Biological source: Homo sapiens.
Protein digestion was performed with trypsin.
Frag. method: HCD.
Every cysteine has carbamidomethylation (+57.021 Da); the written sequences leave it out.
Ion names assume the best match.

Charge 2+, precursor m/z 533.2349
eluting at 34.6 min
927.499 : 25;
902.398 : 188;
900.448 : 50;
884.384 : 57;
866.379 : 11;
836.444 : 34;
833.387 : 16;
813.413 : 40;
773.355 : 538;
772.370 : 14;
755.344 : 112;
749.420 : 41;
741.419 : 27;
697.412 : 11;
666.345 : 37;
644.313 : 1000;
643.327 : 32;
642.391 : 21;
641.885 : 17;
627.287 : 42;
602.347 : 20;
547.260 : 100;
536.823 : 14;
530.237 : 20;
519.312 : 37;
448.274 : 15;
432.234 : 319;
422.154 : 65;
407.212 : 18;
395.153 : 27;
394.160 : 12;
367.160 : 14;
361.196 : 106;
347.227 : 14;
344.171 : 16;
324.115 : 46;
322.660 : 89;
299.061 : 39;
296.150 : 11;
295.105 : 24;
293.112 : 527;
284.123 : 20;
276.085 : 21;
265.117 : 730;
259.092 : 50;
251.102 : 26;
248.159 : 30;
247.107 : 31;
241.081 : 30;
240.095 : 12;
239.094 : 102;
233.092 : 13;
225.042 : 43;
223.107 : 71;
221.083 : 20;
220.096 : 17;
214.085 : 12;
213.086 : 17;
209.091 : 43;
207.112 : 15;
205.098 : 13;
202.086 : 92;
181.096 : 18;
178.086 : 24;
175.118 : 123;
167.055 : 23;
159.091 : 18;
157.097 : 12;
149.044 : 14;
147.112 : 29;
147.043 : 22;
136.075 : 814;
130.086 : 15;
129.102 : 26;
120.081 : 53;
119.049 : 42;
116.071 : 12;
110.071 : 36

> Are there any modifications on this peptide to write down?
Yes, the peptide is modified: deamidation on N5.

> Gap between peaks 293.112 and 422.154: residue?
The gap equals 129.042 and corresponds to glutamate (E), which has a residue mass of 129.043.

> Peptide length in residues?
Number of residues: 8.

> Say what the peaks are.
- y1, 175.118
- y2, 361.196
- y3, 432.234
- y4, 547.260
- y5, 644.313
- y5 2+, 322.660
- y6, 773.355
- y7, 902.398
- b2, 293.112
- b3, 422.154
- y2-NH3, 344.171
- y4-NH3, 530.237
- y5-NH3, 627.287
- y6-H2O, 755.344
- y7-H2O, 884.384
- a2, 265.117
- a3, 394.160
- int PN[Deamidated], 213.086
- int EE-H2O, 241.081
- int EE, 259.092
- int PN[Deamidated]A, 284.123
- Imm-Y, 136.075
- Imm-W, 159.091

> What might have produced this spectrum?
YEEPN[Deamidated]AWR (high)
Apparently also in the isolation window: YSFM[Oxidation]ATVTK/2 at m/z 532.26, with y1 147.112, y2 248.159, b2 251.102, y3 347.227, y4 448.274, y5 519.312, y6 666.345, y7 813.413, y8 900.448